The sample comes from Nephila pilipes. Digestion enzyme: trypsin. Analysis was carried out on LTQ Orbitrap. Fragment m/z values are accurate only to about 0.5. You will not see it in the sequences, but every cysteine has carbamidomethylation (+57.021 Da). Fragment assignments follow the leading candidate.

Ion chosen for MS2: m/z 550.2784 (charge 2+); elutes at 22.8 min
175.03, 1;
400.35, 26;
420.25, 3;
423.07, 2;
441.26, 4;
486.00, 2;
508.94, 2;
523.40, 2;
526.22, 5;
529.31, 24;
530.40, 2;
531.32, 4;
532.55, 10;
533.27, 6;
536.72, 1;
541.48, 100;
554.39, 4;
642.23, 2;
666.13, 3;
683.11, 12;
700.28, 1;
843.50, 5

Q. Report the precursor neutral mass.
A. 1098.542 Da. Working: subtract the proton mass 1.00728 from the m/z, then multiply by 2.

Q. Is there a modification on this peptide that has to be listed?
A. No modification to report.

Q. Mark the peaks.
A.
y1+	175.03
y3+	400.35
y4+	529.31
y7+	843.50
b6+	700.28
b4-NH3+	441.26
b5-NH3+	554.39
b6-NH3+	683.11
precursor-H2O++	541.48
y4+ 13C	530.40

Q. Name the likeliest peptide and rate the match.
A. QQSNIEPQR
Reliability: 0.99

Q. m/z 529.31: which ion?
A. m/z: 529.31 | Ion: y4+ | Description: the last 4 residues (EPQR), charge 1+